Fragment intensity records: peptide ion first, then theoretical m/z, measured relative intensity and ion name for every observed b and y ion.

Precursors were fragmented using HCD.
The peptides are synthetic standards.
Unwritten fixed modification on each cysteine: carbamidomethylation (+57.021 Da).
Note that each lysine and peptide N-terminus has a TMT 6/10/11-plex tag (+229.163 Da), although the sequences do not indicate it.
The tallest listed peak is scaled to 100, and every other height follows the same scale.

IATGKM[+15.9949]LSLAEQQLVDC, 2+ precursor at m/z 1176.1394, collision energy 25
[1029.605] 100.0 = b15^2
[1087.119] 85.0 = b16^2
[980.071] 69.0 = b14^2
[923.529] 36.0 = b13^2
[859.500] 10.0 = b12^2
[343.254] 7.0 = b1
[634.286] 7.0 = y5
[762.345] 7.0 = y6
[795.470] 7.0 = b11^2
[414.291] 5.0 = b2
[506.228] 4.0 = y4
[515.339] 4.0 = b3
[730.949] 4.0 = b10^2
[1189.738] 4.0 = b7
[1389.854] 4.0 = b9
[695.431] 3.0 = b9^2
[929.618] 3.0 = b5
[962.425] 3.0 = y8
[393.144] 2.0 = y3
[1005.016] 2.0 = y16^2
[1076.654] 2.0 = b6
[1276.770] 2.0 = b8
[1460.891] 2.0 = b10
[1589.934] 2.0 = b11
[1717.992] 2.0 = b12
[179.048] 1.0 = y1
[1162.541] 1.0 = y10

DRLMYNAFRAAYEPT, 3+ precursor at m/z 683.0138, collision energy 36
[217.118] 100.0 = y2
[915.962] 26.0 = b13^2
[251.153] 10.0 = b2^2
[851.922] 10.0 = y14^2
[851.440] 9.0 = b12^2
[120.066] 7.0 = y1
[547.287] 7.0 = b7^2
[345.197] 6.0 = b1
[511.768] 6.0 = b6^2
[698.872] 5.0 = b9^2
[769.909] 5.0 = b11^2
[620.821] 4.0 = b8^2
[373.215] 3.0 = b4^2
[501.298] 3.0 = b2
[454.747] 2.0 = b5^2
[614.382] 2.0 = b3
[734.390] 2.0 = b10^2
[1025.505] 2.0 = y9
[1302.611] 2.0 = y11
[307.695] 1.0 = b3^2
[954.468] 1.0 = y8
[1139.548] 1.0 = y10

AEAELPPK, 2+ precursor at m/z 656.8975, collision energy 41
[630.330] 100.0 = b4
[570.381] 73.0 = y3
[376.276] 57.0 = y1
[473.328] 36.0 = y2
[743.414] 33.0 = b5
[430.250] 30.0 = b2
[501.287] 26.0 = b3
[301.207] 17.0 = b1
[683.465] 8.0 = y4
[840.466] 4.0 = b6
[883.545] 2.0 = y6
[812.508] 1.0 = y5
[1012.588] 1.0 = y7

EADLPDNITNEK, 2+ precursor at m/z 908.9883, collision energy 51
[545.277] 100.0 = b3
[359.213] 47.0 = b1
[430.250] 22.0 = b2
[376.276] 9.0 = y1
[658.361] 7.0 = b4
[505.318] 3.0 = y2
[619.361] 3.0 = y3
[870.441] 3.0 = b6
[720.409] 2.0 = y4
[984.484] 1.0 = b7

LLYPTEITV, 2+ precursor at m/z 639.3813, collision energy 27
[946.545] 100.0 = b6
[219.134] 74.0 = y2
[619.402] 53.0 = b3
[1059.629] 44.0 = b7
[817.502] 14.0 = b5
[456.338] 9.0 = b2
[332.218] 5.0 = y3
[118.086] 3.0 = y1
[343.254] 3.0 = b1
[659.361] 3.0 = y6
[1160.676] 1.0 = b8

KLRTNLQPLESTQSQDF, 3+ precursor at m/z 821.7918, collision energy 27
[656.927] 100.0 = b7^2
[826.517] 47.0 = b10^2
[984.586] 36.0 = b13^2
[761.995] 23.0 = b9^2
[281.113] 22.0 = y2
[920.556] 22.0 = b12^2
[870.033] 19.0 = b11^2
[166.086] 18.0 = y1
[1028.102] 16.0 = b14^2
[409.172] 10.0 = y3
[496.204] 10.0 = y4
[592.898] 8.0 = b6^2
[1092.131] 8.0 = b15^2
[705.453] 5.0 = b8^2
[1149.645] 5.0 = b16^2
[1151.521] 4.0 = y10
[536.356] 3.0 = b5^2
[624.262] 3.0 = y5
[725.310] 2.0 = y6
[1312.847] 2.0 = b7
[428.810] 1.0 = b3^2
[587.428] 1.0 = b1
[812.342] 1.0 = y7

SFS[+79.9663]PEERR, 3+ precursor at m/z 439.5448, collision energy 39
[175.119] 100.0 = y1
[230.635] 92.0 = y3^2
[317.202] 55.0 = b1
[166.114] 51.0 = y2^2
[343.683] 51.0 = y5^2
[464.271] 23.0 = b2
[331.220] 11.0 = y2
[460.263] 8.0 = y3
[686.358] 3.0 = y5
[295.156] 2.0 = y4^2

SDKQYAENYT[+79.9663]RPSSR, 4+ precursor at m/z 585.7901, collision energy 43
[446.236] 100.0 = y4
[459.276] 69.0 = b4^2
[175.119] 54.0 = y1
[540.808] 41.0 = b5^2
[432.229] 40.0 = b2
[576.327] 40.0 = b6^2
[640.848] 37.0 = b7^2
[697.869] 29.0 = b8^2
[395.247] 22.0 = b3^2
[301.672] 11.0 = y5^2
[262.151] 7.0 = y2
[349.183] 7.0 = y3
[317.202] 6.0 = b1
[223.622] 4.0 = y4^2

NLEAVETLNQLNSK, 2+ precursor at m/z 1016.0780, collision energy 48
[344.213] 100.0 = b1
[586.340] 62.0 = b3
[657.377] 36.0 = b4
[457.297] 31.0 = b2
[376.276] 14.0 = y1
[463.308] 12.0 = y2
[756.445] 12.0 = b5
[885.488] 9.0 = b6
[577.351] 8.0 = y3
[690.435] 3.0 = y4
[986.536] 3.0 = b7

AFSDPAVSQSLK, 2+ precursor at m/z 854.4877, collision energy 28
[650.335] 100.0 = b4
[1058.641] 77.0 = y8
[376.276] 36.0 = y1
[489.360] 20.0 = y2
[791.482] 18.0 = y5
[301.207] 13.0 = b1
[448.276] 10.0 = b2
[576.392] 9.0 = y3
[917.493] 8.0 = b7
[535.308] 7.0 = b3
[1260.700] 7.0 = y10
[1407.768] 6.0 = y11
[704.450] 5.0 = y4
[818.425] 5.0 = b6
[890.551] 4.0 = y6
[1173.668] 4.0 = y9
[1004.525] 3.0 = b8
[1132.584] 3.0 = b9

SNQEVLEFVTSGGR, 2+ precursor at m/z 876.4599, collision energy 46
[688.346] 100.0 = b4
[787.415] 51.0 = b5
[175.119] 40.0 = y1
[559.304] 40.0 = b3
[317.202] 32.0 = b1
[431.245] 30.0 = b2
[376.194] 19.0 = y4
[723.378] 19.0 = y7
[900.499] 19.0 = b6
[1029.541] 19.0 = b7
[289.162] 14.0 = y3
[477.242] 14.0 = y5
[576.310] 8.0 = y6
[232.140] 6.0 = y2
[852.421] 6.0 = y8
[965.505] 6.0 = y9
[661.341] 5.0 = y12^2
[1064.573] 5.0 = y10
[1176.610] 2.0 = b8
[1193.616] 2.0 = y11
[1321.675] 1.0 = y12

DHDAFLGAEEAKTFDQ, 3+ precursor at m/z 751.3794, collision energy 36
[334.664] 100.0 = b4^2
[299.145] 56.0 = b3^2
[408.198] 48.0 = b5^2
[493.251] 45.0 = b7^2
[668.320] 44.0 = b4
[815.389] 42.0 = b5
[597.283] 30.0 = b3
[262.103] 19.0 = y2
[867.477] 17.0 = y5
[938.514] 15.0 = y6
[928.473] 14.0 = b6
[147.076] 12.0 = y1
[464.740] 12.0 = b6^2
[871.959] 12.0 = b12^2
[1067.557] 10.0 = y7
[345.197] 9.0 = b1
[528.769] 9.0 = b8^2
[1196.600] 9.0 = y8
[985.494] 8.0 = b7
[1324.658] 8.0 = y10
[482.256] 7.0 = b2
[593.291] 6.0 = b9^2
[241.632] 5.0 = b2^2
[1056.531] 4.0 = b8
[1185.574] 3.0 = b9
[1267.637] 3.0 = y9
[510.219] 2.0 = y4
[657.812] 2.0 = b10^2
[922.483] 2.0 = b13^2
[1053.531] 2.0 = b15^2
[1437.742] 2.0 = y11

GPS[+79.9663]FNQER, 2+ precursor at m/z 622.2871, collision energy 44
[175.119] 100.0 = y1
[287.192] 56.0 = b1
[304.162] 10.0 = y2
[546.263] 9.0 = y4
[432.220] 8.0 = y3
[693.331] 8.0 = y5
[384.244] 6.0 = b2

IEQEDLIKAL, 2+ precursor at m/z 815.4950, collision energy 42
[844.425] 100.0 = b5
[343.254] 54.0 = b1
[472.297] 50.0 = b2
[560.397] 47.0 = y3
[957.509] 37.0 = b6
[600.355] 20.0 = b3
[673.481] 18.0 = y4
[1070.593] 18.0 = b7
[786.565] 17.0 = y5
[714.429] 15.0 = b8^2
[729.398] 15.0 = b4
[901.592] 6.0 = y6
[1287.736] 6.0 = y9
[749.948] 4.0 = b9^2
[1030.635] 4.0 = y7
[1158.693] 3.0 = y8